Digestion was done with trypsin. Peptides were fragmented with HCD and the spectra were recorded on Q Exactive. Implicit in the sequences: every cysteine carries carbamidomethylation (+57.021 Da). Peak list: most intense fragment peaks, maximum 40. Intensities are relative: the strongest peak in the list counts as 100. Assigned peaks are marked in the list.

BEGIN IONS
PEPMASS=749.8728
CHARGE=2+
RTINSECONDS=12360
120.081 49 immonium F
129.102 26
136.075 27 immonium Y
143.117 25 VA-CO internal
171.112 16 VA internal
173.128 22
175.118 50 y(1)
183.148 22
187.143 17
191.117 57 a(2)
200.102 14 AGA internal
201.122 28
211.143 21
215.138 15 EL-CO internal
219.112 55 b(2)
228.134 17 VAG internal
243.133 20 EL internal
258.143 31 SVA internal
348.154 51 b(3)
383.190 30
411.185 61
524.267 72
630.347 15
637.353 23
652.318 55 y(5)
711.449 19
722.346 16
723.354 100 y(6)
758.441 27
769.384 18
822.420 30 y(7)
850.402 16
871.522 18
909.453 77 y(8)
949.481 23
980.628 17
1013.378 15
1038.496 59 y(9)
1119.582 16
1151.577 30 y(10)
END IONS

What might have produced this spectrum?
AFELESVAGAYWR
Confidence: probable, 90%

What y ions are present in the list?
y1, y5, y6, y7, y8, y9 and y10.

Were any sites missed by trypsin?
No missed sites.

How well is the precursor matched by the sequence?
m/z (calc) = 749.8699; error = +3.9 ppm.